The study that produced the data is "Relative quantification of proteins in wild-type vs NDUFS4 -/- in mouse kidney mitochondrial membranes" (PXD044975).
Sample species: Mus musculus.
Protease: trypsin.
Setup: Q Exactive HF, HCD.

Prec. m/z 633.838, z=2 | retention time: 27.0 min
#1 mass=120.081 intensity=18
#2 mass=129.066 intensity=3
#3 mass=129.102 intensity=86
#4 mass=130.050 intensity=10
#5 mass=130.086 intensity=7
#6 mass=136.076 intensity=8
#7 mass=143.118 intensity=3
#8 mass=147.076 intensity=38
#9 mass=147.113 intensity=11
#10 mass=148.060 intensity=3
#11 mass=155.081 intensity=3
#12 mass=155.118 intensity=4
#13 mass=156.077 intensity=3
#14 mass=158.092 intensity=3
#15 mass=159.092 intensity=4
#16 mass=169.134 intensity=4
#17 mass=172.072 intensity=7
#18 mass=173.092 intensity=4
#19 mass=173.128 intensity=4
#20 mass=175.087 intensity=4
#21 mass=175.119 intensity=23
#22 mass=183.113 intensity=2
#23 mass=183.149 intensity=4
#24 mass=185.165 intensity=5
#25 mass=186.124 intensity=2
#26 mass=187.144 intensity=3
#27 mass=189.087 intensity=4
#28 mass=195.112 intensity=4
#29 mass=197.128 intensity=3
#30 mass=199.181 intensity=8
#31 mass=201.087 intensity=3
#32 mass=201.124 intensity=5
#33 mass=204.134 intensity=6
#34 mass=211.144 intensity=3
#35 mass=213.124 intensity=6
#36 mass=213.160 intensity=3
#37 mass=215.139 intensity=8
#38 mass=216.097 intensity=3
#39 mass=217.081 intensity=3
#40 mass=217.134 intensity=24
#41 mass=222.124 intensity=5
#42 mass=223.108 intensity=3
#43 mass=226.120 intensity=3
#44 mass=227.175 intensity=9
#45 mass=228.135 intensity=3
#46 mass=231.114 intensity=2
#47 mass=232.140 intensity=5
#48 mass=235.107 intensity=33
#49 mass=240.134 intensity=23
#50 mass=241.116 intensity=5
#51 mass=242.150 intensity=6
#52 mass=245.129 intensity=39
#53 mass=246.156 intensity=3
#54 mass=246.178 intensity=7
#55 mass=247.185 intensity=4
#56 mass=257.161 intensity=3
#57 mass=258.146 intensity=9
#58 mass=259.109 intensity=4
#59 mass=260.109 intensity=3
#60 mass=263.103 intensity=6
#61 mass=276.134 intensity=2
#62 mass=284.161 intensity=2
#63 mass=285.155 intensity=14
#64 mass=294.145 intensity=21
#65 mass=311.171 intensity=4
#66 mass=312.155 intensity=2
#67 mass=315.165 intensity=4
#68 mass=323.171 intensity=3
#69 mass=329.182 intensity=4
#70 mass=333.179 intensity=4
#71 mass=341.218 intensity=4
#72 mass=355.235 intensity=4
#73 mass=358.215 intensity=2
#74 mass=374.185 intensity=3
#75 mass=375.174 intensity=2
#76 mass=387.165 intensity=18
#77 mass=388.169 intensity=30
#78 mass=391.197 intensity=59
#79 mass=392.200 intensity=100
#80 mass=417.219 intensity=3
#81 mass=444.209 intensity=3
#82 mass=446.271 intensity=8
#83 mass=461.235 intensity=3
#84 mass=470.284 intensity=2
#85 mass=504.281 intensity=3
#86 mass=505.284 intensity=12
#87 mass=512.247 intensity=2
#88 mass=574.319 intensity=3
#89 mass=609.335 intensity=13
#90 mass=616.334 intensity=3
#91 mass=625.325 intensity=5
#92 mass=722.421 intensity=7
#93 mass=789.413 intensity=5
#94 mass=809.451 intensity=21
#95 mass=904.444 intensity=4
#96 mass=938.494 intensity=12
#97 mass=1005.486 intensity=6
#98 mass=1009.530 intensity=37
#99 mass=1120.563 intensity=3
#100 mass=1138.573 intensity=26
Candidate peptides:
1) KEAESIYSLAR: high
PTMs: none
Explained intensity: 22%
Backbone bonds with an ion: 9 of 10
Source protein: Na(+)/H(+) exchange regulatory cofactor NHE-RF3 (Pdzk1, Q9JIL4)
Location: 322-332
Specificity: one end was not made by the enzyme
Assigned peaks:
m/z 136.076: imm Y
m/z 158.092: y1-NH3
m/z 175.119: y1
m/z 240.134: b2-H2O
m/z 241.116: b2-NH3
m/z 246.156: y2
m/z 258.146: b2
m/z 311.171: b3-H2O
m/z 312.155: b3-NH3
m/z 329.182: b3
m/z 446.271: y4
m/z 461.235: y8-NH3++
m/z 609.335: y5
m/z 625.325: p-NH3++
m/z 722.421: y6
m/z 809.451: y7
m/z 938.494: y8
m/z 1009.530: y9
m/z 1120.563: y10-H2O
m/z 1138.573: y10